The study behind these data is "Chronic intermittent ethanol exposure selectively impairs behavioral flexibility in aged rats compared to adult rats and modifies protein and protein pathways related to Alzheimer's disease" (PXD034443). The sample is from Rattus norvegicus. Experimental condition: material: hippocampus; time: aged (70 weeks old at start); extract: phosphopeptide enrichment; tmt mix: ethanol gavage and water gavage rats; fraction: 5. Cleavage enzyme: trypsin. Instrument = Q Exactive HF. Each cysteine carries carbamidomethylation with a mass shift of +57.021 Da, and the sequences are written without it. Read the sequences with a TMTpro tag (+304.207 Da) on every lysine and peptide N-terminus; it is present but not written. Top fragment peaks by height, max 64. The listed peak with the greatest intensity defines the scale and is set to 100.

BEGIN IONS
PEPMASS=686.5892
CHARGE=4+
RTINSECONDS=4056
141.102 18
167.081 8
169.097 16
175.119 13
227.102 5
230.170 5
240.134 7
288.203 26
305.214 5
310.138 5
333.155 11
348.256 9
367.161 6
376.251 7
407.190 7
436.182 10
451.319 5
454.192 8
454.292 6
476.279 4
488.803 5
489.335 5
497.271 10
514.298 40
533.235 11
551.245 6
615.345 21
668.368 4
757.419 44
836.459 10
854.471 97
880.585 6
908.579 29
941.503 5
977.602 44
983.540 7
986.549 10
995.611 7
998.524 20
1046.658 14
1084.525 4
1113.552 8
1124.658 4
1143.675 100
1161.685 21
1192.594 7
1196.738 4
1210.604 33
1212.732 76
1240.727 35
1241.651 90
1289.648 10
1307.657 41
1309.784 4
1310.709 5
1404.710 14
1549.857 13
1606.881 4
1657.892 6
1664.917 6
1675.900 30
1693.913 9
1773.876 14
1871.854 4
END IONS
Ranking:
- GNKS(ph)PS(ph)PPPDGSPAATPEIR (prob. 99%)
Calculated monoisotopic mass: 2742.3276 Da
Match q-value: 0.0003
Protein's organism: Rattus norvegicus
Order not shown by the fragments: G1-N2, S4-S6, P17-E18
Annotation: 175.119 (y1), 288.203 (y2), 514.298 (y4), 615.345 (y5), 757.419 (y7), 854.471 (y8), 941.503 (y9), 998.524 (y10), 1113.552 (y11), 1210.604 (y12), 1307.657 (y13), 1404.710 (y14), 476.279 (b2), 908.579 (b3), 497.271 (y4-NH3), 668.368 (y6-H2O), 836.459 (y8-H2O), 1192.594 (y12-H2O), 1289.648 (y13-H2O), 977.602 (b4-H3PO4), 1241.651 (b6-H3PO4), 1871.854 (b12-H2O), 880.585 (a3), 141.102 (internal-PA-CO), 169.097 (internal-PA), 227.102 (internal-PE), 240.134 (internal-PAA), 310.138 (internal-PPD), 367.161 (internal-PPDG), 407.190 (internal-PPPD), 454.192 (internal-PPDGS), 551.245 (internal-PPPDGS), 305.214 (cleaved tag)